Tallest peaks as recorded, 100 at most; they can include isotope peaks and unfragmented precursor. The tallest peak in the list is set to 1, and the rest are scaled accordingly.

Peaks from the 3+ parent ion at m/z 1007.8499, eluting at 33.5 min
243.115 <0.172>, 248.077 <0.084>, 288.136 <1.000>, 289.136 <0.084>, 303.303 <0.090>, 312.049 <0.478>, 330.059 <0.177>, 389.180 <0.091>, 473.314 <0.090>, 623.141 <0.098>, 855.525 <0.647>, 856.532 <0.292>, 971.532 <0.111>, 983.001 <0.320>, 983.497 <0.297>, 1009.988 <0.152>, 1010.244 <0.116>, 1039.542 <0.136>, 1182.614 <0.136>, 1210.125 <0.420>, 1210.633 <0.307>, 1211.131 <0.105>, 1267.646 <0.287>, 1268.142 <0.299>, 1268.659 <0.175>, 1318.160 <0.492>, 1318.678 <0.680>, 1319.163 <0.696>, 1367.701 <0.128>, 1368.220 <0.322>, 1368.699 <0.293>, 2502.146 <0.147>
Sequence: GMVVTDGGNLIYDMASGKIEDPTALAAALK, 90%
Cleavages seen: 8 of 29
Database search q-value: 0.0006
From protein: Ribose-5-phosphate isomerase A (rpiA, B8GYT0)
Residues: 167-196
Species: Caulobacter vibrioides
Order taken from the database: G1-V3, G7-L10, Y12-D21, P22-L25, A26-K30
Assignments: {"288.136": "b3", "855.525": "y9", "1318.160": "y26^2", "1210.125": "y24^2", "983.001": "y19^2", "1210.633": "y24^2 isotope", "1268.142": "y25^2 isotope", "983.497": "y19^2 isotope", "856.532": "y9 isotope", "1267.646": "y25^2", "1039.542": "y20^2", "1367.701": "y27^2", "1211.131": "y24^2 2nd isotope", "473.314": "y5"}

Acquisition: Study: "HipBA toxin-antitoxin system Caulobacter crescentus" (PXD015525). The sample originates from Caulobacter vibrioides NA1000. Conditions of this sample: strain: NA1000; material: cells; genotype: wild type; time: exponential phase; medium: PYE; extract: SCX fraction, IMAC phosphopeptide enrichment. Digestion was done with trypsin. Measured on Q Exactive (HCD).